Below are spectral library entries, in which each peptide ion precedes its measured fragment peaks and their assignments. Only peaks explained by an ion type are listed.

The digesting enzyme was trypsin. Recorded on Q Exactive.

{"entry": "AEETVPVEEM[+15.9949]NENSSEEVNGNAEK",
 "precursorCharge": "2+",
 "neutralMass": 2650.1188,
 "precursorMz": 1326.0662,
 "peaks": {"201.084": [52, "b2"],"213.086": [7, "int. ET-H2O"],"231.098": [7, "int. ET"],"330.130": [12, "b3"],"347.194": [7, "y3"],"413.167": [100, "b4-H2O"],"431.178": [43, "b4"],"512.236": [36, "b5-H2O"],"518.258": [12, "y5"],"632.300": [48, "y6"],"731.370": [32, "y7"],"860.413": [34, "y8"],"989.453": [11, "y9"],"1076.485": [18, "y10"],"1163.513": [19, "y11"],"1277.555": [65, "y12"],"1406.596": [17, "y13"],"2057.883": [76, "y19-CH4SO"],"2121.897": [99, "y19"]}}
Confidence in the match: 99%

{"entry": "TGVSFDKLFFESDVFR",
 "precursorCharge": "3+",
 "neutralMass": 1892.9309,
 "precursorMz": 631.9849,
 "peaks": {"102.055": [5, "immonium E"],"120.081": [100, "immonium F"],"129.102": [70, "int. GV-CO"],"131.081": [18, "a2"],"157.096": [4, "int. GV"],"159.076": [41, "b2"],"175.119": [25, "y1"],"187.107": [4, "int. VS"],"207.112": [22, "int. SF-CO"],"235.106": [27, "int. SF"],"244.128": [21, "int. DK"],"263.101": [7, "int. FD"],"305.160": [5, "y2-NH3"],"322.185": [8, "y2"],"350.132": [5, "int. SFD"],"421.255": [34, "y3"],"536.276": [5, "y4"],"623.310": [30, "y5"],"734.350": [5, "y6-H2O"],"752.352": [18, "y6"],"899.423": [41, "y7"],"1046.490": [65, "y8"],"1159.565": [50, "y9"]}}
Confidence in the match: 99%

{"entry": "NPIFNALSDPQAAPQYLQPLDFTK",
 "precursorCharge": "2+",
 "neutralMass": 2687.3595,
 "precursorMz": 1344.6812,
 "peaks": {"211.144": [4, "int. PI"],"212.103": [9, "b2"],"226.119": [18, "int. PQ"],"248.161": [7, "y2"],"307.177": [9, "b3-H2O"],"308.161": [17, "b3-NH3"],"325.187": [31, "b3"],"326.171": [4, "int. PLD"],"333.156": [4, "int. FNA"],"389.183": [7, "int. PQY"],"395.230": [4, "y3"],"455.230": [5, "b4-NH3"],"472.255": [14, "b4"],"502.269": [5, "int. PQYL"],"510.258": [6, "y4"],"543.295": [7, "int. PIFNA"],"569.273": [10, "b5-NH3"],"586.300": [8, "b5"],"630.326": [12, "int. PQYLQ"],"640.313": [20, "b6-NH3"],"657.336": [15, "b6"],"720.393": [69, "y6"],"753.392": [4, "b7-NH3"],"770.418": [4, "b7"],"830.439": [5, "y7-H2O"],"831.425": [27, "y7-NH3"],"954.471": [4, "b9-H2O"],"961.538": [10, "y8"],"972.483": [100, "b9"],"1043.518": [21, "y19-NH3²⁺"],"1124.595": [5, "y9"],"1349.709": [72, "y11"],"1420.745": [20, "y12"],"1491.771": [12, "y13"],"1716.899": [81, "y15"],"1900.932": [7, "y17-H2O"],"2032.027": [5, "y18"]}}
Confidence in the match: 90%

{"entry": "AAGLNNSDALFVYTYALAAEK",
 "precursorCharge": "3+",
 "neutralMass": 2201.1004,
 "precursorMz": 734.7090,
 "peaks": {"242.150": [33, "int. AGL"],"258.146": [16, "y2-H2O"],"274.104": [34, "int. SDA"],"336.156": [10, "int. TYA"],"347.194": [21, "y3"],"387.187": [30, "int. SDAL"],"418.229": [46, "y4"],"449.239": [10, "int. TYAL"],"499.218": [8, "int. YTYA"],"531.313": [30, "y5"],"602.351": [54, "y6"],"743.338": [9, "b8"],"765.416": [71, "y7"],"797.342": [11, "b9-NH3"],"814.368": [9, "b9"],"866.465": [88, "y8"],"910.421": [19, "b10-NH3"],"927.459": [32, "b10"],"1029.529": [100, "y9"],"1057.500": [11, "b11-NH3"],"1074.525": [11, "b11"],"1128.582": [48, "y10"]}}
Confidence in the match: 99%

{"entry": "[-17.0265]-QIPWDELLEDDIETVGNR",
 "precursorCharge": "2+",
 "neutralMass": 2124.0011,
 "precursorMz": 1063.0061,
 "peaks": {"175.119": [7, "y1"],"229.119": [13, "int. DI"],"243.134": [7, "int. EL"],"256.145": [10, "int. PW-CO"],"284.140": [8, "int. PW"],"346.184": [35, "y3"],"399.166": [41, "int. PWD"],"528.211": [100, "int. PWDE"],"546.300": [13, "y5"],"641.294": [14, "int. PWDEL"],"675.346": [8, "y6"],"788.426": [26, "y7"],"903.450": [15, "y8"],"1018.478": [27, "y9"],"1147.521": [67, "y10"],"1260.610": [49, "y11"],"1373.681": [14, "y12"]}}
Confidence in the match: 99%

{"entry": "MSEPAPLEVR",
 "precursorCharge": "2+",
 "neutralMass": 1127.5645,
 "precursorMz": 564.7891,
 "peaks": {"102.055": [14, "immonium E"],"104.053": [27, "immonium M"],"141.102": [14, "int. PA-CO"],"158.092": [2, "y1-NH3"],"169.097": [11, "int. PA"],"175.118": [13, "y1"],"183.149": [6, "int. PL-CO"],"189.086": [3, "int. SE-CO"],"191.084": [12, "a2"],"199.071": [4, "int. SE-H2O"],"201.069": [23, "b2-H2O"],"211.143": [4, "int. PL"],"217.081": [4, "int. SE"],"219.079": [7, "b2"],"257.160": [1, "y2-NH3"],"274.187": [20, "y2"],"330.111": [13, "b3-H2O"],"340.185": [8, "int. PLE"],"391.229": [2, "y7²⁺"],"403.228": [6, "y3"],"439.253": [3, "int. PLEV"],"508.276": [1, "int. PAPLE"],"516.312": [8, "y4"],"596.335": [7, "y5-NH3"],"613.364": [81, "y5"],"684.403": [17, "y6"],"764.430": [2, "y7-NH3"],"781.454": [100, "y7"],"892.491": [1, "y8-H2O"],"997.526": [14, "y9"]}}
Confidence in the match: 99%